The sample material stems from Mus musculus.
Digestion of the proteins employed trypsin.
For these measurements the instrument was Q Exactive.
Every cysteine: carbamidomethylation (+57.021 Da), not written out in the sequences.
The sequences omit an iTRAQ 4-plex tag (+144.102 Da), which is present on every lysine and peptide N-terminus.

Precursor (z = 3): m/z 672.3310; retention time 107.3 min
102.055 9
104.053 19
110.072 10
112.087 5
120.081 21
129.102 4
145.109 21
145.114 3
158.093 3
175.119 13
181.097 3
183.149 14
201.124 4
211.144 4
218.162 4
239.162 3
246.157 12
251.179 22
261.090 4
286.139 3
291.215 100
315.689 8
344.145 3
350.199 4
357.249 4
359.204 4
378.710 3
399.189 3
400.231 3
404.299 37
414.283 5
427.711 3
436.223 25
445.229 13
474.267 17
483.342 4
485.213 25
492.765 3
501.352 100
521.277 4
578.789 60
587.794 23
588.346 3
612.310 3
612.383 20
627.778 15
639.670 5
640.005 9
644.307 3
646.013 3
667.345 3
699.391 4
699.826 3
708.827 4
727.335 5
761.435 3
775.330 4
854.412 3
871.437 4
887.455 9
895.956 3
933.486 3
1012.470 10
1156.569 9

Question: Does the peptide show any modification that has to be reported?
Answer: Yes. To report: phosphorylation on S5.

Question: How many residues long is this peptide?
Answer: Residue count: 15.

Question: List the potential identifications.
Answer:
#1 TLDRS(ph)GDLGDMEPLK [secure, 99%]

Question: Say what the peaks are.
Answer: 291.215 y1 | 404.299 y2 | 501.352 y3 | 251.179 y3^2 | 761.435 y5 | 933.486 y7 | 246.157 b1 | 474.267 b3 | 315.689 b4^2 | 399.189 b5^2 | 485.213 b7^2 | 627.778 b10^2 | 483.342 y3-H2O | 612.383 y4-H2O | 699.391 b5-H3PO4 | 350.199 b5-H3PO4^2 | 378.710 b6-H3PO4^2 | 871.437 b7-H3PO4 | 436.223 b7-H3PO4^2 | 492.765 b8-H3PO4^2 | 521.277 b9-H3PO4^2 | 1156.569 b10-H3PO4 | 578.789 b10-H3PO4^2 | 644.307 b11-H3PO4^2 | 708.827 b12-H3PO4^2 | 218.162 a1 | 639.670 precursor-H3PO4^3 | 183.149 internal PL-CO | 211.144 internal PL | 261.090 internal ME | 286.139 internal GDL | 102.055 imm(E) | 104.053 imm(M) | 112.087 imm(R-NH3) | 145.109 tag ion | 640.005 precursor-H3PO4^3 13C